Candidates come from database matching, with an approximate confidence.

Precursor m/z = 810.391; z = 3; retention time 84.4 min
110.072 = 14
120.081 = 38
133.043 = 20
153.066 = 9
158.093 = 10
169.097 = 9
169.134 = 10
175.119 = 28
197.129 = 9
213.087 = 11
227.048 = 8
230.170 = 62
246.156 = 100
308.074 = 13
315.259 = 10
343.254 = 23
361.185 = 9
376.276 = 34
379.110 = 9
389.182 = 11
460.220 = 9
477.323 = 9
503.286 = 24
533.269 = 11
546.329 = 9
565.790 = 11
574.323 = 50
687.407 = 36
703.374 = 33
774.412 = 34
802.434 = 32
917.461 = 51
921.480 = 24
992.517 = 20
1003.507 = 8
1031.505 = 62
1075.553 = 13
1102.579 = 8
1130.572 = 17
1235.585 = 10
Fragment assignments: y1 +R = 175.119, y2 +A = 246.156, y3 +D = 361.185, y5 +TA = 533.269, y7 +GL = 703.374, y8 +A = 774.412, y9 +F = 921.480, y10 +A = 992.517, b1 +[TMT6plex]-I = 343.254, b2 +C[Carbamidomethyl] = 503.286, b3 +A = 574.323, b4 +L = 687.407, b5 +D = 802.434, b6 +D = 917.461, b7 +N = 1031.505, b8 +V = 1130.572, y1-NH3 = 158.093, y11-CH4SO = 1075.553, y12-CH4SO = 1235.585, a1 = 315.259, a3 = 546.329, a7 = 1003.507, a8 = 1102.579, int C[Carbamidomethyl]M[Oxidation] = 308.074, int C[Carbamidomethyl]M[Oxidation]A = 379.110, imm F = 120.081, imm C(cam) = 133.043, cleaved tag = 230.170
Possible identities: {"[TMT6plex]-IC[Carbamidomethyl]ALDDNVC[Carbamidomethyl]M[Oxidation]AFAGLTADAR": "99%"}
PTMs: a TMT 6/10/11-plex tag on the N-terminus, carbamidomethylation on C2, carbamidomethylation on C9 and oxidation on M10; Calculated mass: 2428.1388 Da; Share of listed intensity explained: 84%; Cleavages seen: 16 of 19; From protein: Proteasome subunit alpha type-7 (Psma7, Q9Z2U0); Protein's organism: Mus musculus; Residues the ladder does not order: C9-M10, G14-L15, T16-A17

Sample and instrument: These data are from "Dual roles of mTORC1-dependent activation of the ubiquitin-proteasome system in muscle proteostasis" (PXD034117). The sample analysed here came from Mus musculus. Recorded for this sample: material: skeletal muscle. For digestion, trypsin was used. MS/MS acquired on Q Exactive HF.